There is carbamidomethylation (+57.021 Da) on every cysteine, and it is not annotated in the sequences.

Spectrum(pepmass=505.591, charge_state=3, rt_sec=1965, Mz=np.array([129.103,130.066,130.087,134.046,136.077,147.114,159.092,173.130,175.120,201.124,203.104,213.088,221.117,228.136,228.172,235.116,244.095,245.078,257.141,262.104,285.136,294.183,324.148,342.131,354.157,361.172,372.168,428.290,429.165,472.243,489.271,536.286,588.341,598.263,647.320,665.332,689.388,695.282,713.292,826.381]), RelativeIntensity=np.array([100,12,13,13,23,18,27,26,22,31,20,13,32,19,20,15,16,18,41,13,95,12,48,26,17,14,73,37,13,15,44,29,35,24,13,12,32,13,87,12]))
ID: HFSPEDLTVKVQD - 99%
Monoisotopic mass: 1513.7413 Da; Termini: one end was not made by the enzyme
Assignments:
ion	m/z
y1	134.05
int(TV-CO)	173.13
int(TV)	201.12
int(VQ)	228.14
int(VK)	228.17
b4 2+	235.12
y2-H2O	244.10
y2-NH3	245.08
a2	257.14
y2	262.10
b2	285.14
int(PED)	342.13
b3-H2O	354.16
y3	361.17
b3	372.17
int(TVKV)	428.29
int(SPED)	429.17
y4-NH3	472.24
y4	489.27
y5	588.34
b5	598.26
y6	689.39
b6-H2O	695.28
b6	713.29
b7	826.38

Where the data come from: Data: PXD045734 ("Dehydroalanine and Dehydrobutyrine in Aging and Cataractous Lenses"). Organism(s): Homo sapiens. Experimental condition: material: lens fiber cells; extract: urea-insoluble fraction. The digestion used trypsin. Mass spectrometer: Q Exactive. Fragmentation method: HCD.